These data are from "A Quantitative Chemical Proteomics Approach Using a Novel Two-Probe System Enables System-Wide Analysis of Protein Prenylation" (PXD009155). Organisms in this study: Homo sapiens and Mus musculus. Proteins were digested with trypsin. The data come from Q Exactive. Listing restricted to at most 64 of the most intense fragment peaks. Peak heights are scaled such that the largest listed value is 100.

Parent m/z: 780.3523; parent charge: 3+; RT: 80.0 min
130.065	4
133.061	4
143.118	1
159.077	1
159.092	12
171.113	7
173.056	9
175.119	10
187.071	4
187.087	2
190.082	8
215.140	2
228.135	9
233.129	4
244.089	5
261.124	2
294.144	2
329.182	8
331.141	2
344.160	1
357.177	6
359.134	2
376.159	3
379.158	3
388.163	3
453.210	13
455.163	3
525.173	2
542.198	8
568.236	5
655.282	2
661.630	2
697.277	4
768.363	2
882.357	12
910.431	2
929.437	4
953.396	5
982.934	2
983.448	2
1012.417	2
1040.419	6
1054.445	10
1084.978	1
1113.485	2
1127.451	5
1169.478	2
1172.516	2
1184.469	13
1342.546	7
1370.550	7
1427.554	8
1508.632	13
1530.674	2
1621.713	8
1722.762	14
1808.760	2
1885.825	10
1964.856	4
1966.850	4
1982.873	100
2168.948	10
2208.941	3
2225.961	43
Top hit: unassigned